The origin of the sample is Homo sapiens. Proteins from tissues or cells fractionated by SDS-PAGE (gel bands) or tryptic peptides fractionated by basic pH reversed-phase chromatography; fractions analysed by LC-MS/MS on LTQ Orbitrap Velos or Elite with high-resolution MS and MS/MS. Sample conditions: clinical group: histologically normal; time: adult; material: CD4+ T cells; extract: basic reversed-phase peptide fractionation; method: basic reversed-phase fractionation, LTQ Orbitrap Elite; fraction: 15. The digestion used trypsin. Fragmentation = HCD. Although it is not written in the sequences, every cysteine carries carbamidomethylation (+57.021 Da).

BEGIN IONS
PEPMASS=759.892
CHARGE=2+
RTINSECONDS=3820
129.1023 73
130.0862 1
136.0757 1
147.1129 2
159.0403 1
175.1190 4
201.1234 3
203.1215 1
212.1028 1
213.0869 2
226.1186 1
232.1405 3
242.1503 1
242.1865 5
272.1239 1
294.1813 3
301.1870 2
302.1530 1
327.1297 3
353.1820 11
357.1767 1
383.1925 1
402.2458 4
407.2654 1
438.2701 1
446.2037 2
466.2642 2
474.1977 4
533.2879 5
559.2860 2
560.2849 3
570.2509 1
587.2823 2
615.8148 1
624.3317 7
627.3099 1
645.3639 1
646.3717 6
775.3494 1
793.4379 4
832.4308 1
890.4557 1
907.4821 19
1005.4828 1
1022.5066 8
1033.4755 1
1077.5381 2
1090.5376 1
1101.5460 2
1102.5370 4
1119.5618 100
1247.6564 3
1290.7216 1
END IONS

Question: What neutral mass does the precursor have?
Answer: With 1.00728 as the proton mass, (m/z − 1.00728) × 2 = 1517.769 Da.

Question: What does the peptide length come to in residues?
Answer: 13 residues.

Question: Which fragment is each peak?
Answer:
175.1190 → y1 +R
232.1405 → y2 +G
402.2458 → y4 +GI
533.2879 → y5 +M
646.3717 → y6 +L
793.4379 → y7 +F
907.4821 → y8 +N
1022.5066 → y9 +D
1119.5618 → y10 +P
560.2849 → y10++
1247.6564 → y11 +K
624.3317 → y11++
159.0403 → b1 +(carb)-D
272.1239 → b2 +I
890.4557 → y8-NH3
1005.4828 → y9-NH3
1101.5460 → y10-H2O
1102.5370 → y10-NH3
615.8148 → y11-NH3++
383.1925 → b3-NH3
213.0869 → internal PD
242.1865 → internal IK
302.1530 → internal LMG
327.1297 → internal PDN
474.1977 → internal PDNF
587.2823 → internal PDNFL

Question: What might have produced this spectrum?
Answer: (carb)-DIKPDNFLMGIGR
Confidence: very high

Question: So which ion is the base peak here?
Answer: What appears at m/z 1119.5618 is y10, namely the last 10 residues (PDNFLMGIGR), charge 1+.

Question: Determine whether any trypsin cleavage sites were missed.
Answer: No site was missed.

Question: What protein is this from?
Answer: Casein kinase I isoform alpha (CSNK1A1, P48729), residues 136 to 148.

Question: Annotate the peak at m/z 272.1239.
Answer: m/z 272.1239 is assigned as b2, that is, the first 2 residues (DI), charge 1+.